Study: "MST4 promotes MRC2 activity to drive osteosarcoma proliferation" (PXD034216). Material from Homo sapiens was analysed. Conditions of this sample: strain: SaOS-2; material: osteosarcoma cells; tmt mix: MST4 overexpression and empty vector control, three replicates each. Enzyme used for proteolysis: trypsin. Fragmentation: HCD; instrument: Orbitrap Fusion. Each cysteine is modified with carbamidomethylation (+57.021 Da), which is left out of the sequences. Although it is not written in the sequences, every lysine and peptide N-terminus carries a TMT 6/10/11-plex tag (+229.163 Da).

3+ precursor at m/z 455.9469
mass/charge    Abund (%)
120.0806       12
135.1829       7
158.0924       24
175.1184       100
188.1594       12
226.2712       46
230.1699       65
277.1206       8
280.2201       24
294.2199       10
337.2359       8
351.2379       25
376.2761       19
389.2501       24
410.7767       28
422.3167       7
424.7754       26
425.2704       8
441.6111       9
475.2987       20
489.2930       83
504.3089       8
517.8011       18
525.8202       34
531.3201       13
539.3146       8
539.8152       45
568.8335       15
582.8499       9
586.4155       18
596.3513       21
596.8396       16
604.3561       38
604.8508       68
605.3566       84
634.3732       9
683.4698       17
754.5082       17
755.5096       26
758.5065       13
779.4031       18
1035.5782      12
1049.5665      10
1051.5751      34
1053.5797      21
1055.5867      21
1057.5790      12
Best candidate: KNFETLR
Confidence: firm
Mods: only the fixed ones
Molecular formula: C56[13C]8H106N14[15N]2O16
Calculated mass: 1364.8182 Da
Error: +0.5 ppm
Share of listed intensity explained: 37%
Observed mass: 1364.819 Da
Residues the ladder does not order: none
Peak assignments: 175.1184: y1, 489.2930: b4++, 230.1699: tag ion, 539.8152: b5++, 424.7754: b3++, 351.2379: b2++, 389.2501: y3, 158.0924: y1-NH3, 779.4031: y6, 120.0806: F immonium, 294.2199: b1++